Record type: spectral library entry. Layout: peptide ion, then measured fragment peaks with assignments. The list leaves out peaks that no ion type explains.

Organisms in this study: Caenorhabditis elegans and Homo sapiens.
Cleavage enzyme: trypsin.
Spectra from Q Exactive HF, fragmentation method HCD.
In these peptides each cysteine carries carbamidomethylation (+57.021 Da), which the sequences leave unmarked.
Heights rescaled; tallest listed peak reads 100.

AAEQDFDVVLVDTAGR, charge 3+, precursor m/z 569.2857
```text
519.253  100 y5
618.321  96 y6
404.225  75 y4
731.408  70 y7
120.081  56 imm. F
175.119  38 y1
876.367  20 b8
777.302  19 b7
143.082  19 b2
830.478  17 y8
378.128  14 internal DFD
515.211  12 b5
158.093  11 y1-NH3
232.140  11 y2
303.177  10 y3
```
Confidence: 99%

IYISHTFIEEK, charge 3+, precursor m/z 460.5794
```text
136.076  100 imm. Y
147.113  58 y1
249.160  52 a2
129.103  50 y1-H2O
120.081  47 imm. F
110.072  39 imm. H
130.087  36 y1-NH3
201.124  28 internal IS
173.129  24 internal IS-CO
225.099  20 internal SH
258.146  19 y2-H2O
102.055  16 imm. E
276.156  16 y2
486.744  13 y8-H2O^2
766.398  13 y6
387.187  11 y3-H2O
277.152  11 b2
452.232  10 y7^2
665.351  10 y5
443.226  10 y7-H2O^2
495.748  9 y8^2
990.488  9 y8
249.125  8 internal TF
405.195  7 y3
239.114  5 internal HT
518.283  5 y4
```
Confidence: 99%

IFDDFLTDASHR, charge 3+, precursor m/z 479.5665
```text
120.081  100 imm. F
686.322  34 y6
233.165  28 a2
378.130  28 internal FDD
110.072  22 imm. H
470.247  21 y4
175.119  21 y1
585.274  17 y5
799.406  12 y7
261.160  7 b2
399.211  7 y3
491.214  4 b4
946.477  4 y8
```
Confidence: 99%

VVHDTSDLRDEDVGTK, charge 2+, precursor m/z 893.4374
```text
794.366  100 y14^2
404.251  57 y4
336.202  52 b3
253.093  49 internal HD
305.181  47 y3
147.113  38 y1
1032.527  37 y9
1450.673  36 y13
1382.611  35 b12
129.103  30 y1-H2O
1335.638  29 y12
171.149  24 a2
248.160  22 y2
785.353  21 y14-H2O^2
451.229  21 b4
843.899  19 y15^2
130.086  19 y1-NH3
884.428  19 prec-H2O^2
691.814  18 b12^2
754.342  12 b7
1234.591  12 y11
668.324  10 y12^2
769.863  10 b14^2
159.076  9 internal GT
1147.571  7 y10
834.897  7 y15-H2O^2
352.160  7 internal VHD
318.190  7 b3-H2O
1587.733  7 y14
1317.635  7 y12-H2O
1481.678  7 b13
552.276  6 b5
237.135  6 internal VH
519.275  6 y5
```
Confidence: 99%

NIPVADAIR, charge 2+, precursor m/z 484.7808
```text
200.140  100 a2
741.427  63 y7
86.097  61 imm. L/I
169.134  41 internal PV-CO
545.304  36 y5
70.066  33 imm. P
371.217  24 y7^2
359.240  19 y3
175.119  18 y1
644.374  18 y6
197.129  17 internal PV
72.081  12 imm. V
228.134  10 b2
474.266  6 y4
88.040  5 imm. D
383.192  4 internal PVAD
157.134  4 internal AI-CO
454.231  3 internal PVADA
87.056  3 a1
258.109  3 internal ADA
268.166  3 internal PVA
112.087  2 imm. R-NH3
288.203  2 y2
724.404  2 y7-NH3
183.150  2 internal IP-CO
211.144  2 internal IP
158.092  2 y1-NH3
185.129  2 internal AI
271.177  2 y2-NH3
300.156  2 internal DAI
```
Confidence: 99%

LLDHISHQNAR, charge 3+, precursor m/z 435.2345
```text
110.072  100 imm. H
175.119  100 y1
712.350  65 y6
199.181  44 a2
366.178  35 internal LDH
825.437  25 y7
488.259  21 y4
481.750  21 y8^2
101.072  19 imm. Q
348.166  19 y6-NH3^2
539.266  18 y9^2
158.092  17 y1-NH3
625.318  16 y5
360.201  14 y3
112.087  12 imm. R-NH3
313.161  11 y5^2
```
Confidence: 99%